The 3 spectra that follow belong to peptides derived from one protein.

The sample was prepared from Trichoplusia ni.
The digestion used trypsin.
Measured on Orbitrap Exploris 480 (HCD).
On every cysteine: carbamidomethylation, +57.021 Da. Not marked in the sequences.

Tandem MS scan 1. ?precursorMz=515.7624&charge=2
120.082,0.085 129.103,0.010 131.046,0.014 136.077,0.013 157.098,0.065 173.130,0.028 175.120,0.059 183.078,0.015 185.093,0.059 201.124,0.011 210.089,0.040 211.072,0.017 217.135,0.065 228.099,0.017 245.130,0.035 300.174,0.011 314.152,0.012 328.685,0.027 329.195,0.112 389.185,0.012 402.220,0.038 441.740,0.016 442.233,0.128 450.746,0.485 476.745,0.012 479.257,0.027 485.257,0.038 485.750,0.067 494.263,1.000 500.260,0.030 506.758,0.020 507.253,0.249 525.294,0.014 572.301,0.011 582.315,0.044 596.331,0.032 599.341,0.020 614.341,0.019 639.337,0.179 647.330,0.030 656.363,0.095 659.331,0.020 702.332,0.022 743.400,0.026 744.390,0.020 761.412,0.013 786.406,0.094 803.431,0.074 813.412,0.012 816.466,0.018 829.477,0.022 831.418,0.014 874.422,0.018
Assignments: 175.120 y1 +R, 329.195 y3 +PG, 599.341 y6 +GGR, 300.174 y6²⁺, 656.363 y7 +G, 328.685 y7²⁺, 803.431 y8 +F, 402.220 y8²⁺, 450.746 y9²⁺ +P, 131.046 b1 +[Carbamyl]-S, 228.099 b2 +P, 702.332 b7, 525.294 y5-NH3, 582.315 y6-NH3, 639.337 y7-NH3, 786.406 y8-NH3, 442.233 y9-NH3²⁺, 210.089 b2-H2O, 506.758 precursor-H2O²⁺, 507.253 precursor-NH3²⁺, 217.135 int. PF-CO, 245.130 int. PF, 572.301 int. PFGGGR, 120.082 imm F
Candidate: [Carbamyl]-SPFGGGRPGR (fairly confident, 90%)

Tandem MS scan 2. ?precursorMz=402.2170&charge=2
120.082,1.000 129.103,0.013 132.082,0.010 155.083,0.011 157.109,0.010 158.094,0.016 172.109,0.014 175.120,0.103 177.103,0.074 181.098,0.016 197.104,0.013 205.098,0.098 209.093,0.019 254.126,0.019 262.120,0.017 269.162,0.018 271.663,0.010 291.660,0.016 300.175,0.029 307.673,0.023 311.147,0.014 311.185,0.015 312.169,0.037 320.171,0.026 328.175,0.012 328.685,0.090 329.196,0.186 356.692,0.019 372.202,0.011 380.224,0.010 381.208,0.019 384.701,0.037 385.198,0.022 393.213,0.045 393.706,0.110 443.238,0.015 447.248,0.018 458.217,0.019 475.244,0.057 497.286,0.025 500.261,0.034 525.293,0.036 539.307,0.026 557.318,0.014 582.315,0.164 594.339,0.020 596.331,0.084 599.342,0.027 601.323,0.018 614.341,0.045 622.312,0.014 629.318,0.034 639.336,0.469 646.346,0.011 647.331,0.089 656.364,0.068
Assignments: 175.120 y1 +R, 329.196 y3 +PG, 271.663 y5²⁺ +GR, 599.342 y6 +G, 300.175 y6²⁺, 656.364 y7 +G, 328.685 y7²⁺, 205.098 b2 +FG, 262.120 b3 +G, 475.244 b5 +GR, 629.318 b7 +PG, 157.109 y1-H2O, 158.094 y1-NH3, 311.185 y3-H2O, 312.169 y3-NH3, 525.293 y5-NH3, 582.315 y6-NH3, 291.660 y6-NH3²⁺, 639.336 y7-NH3, 320.171 y7-NH3²⁺, 458.217 b5-NH3, 177.103 a2, 447.248 a5, 601.323 a7, 393.213 precursor-H2O²⁺, 393.706 precursor-NH3²⁺, 155.083 int. PG, 328.175 int. GGGR, 120.082 imm F
Candidate: FGGGRPGR (fairly confident, 95%)

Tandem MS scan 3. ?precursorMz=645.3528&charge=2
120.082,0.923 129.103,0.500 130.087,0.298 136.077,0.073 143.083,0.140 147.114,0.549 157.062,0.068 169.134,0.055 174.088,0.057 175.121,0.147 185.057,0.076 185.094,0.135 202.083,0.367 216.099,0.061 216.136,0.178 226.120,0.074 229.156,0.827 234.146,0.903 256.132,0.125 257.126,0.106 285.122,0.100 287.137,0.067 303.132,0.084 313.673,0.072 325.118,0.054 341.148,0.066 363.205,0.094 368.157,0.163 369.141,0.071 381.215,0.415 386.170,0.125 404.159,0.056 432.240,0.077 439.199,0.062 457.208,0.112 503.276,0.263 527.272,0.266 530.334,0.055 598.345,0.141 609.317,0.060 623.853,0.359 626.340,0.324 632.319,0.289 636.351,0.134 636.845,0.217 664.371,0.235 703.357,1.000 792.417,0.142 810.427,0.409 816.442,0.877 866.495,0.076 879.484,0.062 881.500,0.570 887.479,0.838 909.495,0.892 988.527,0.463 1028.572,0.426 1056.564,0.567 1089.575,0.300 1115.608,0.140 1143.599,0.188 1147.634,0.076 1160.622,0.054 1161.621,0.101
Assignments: 147.114 y1 +K, 234.146 y2 +S, 381.215 y3 +F, 664.371 y6 +PSV, 1147.634 y10, 143.083 b1 +[Carbamyl]-V, 257.126 b2 +N, 527.272 b4 +NR, 626.340 b5 +V, 313.673 b5²⁺, 810.427 b7 +PS, 909.495 b8 +V, 1056.564 b9 +F, 1143.599 b10 +S, 129.103 y1-H2O, 130.087 y1-NH3, 216.136 y2-H2O, 363.205 y3-H2O, 609.317 b5-NH3, 792.417 b7-H2O, 598.345 a5, 881.500 a8, 1028.572 a9, 1115.608 a10, 636.351 precursor-H2O²⁺, 636.845 precursor-NH3²⁺, 185.094 int. PS, 120.082 imm F
Candidate: [Carbamyl]-VNNRVPSVFSK (fairly confident, 85%)

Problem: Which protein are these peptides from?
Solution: Small ribosomal subunit protein uS4 (LOC113502023, A0A7E5WFJ6).

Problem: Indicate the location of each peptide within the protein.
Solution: VNNRVPSVFSK (2-12), SPFGGGRPGR (164-173), FGGGRPGR (166-173).

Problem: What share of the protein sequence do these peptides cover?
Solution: 21 of its 194 residues (11%).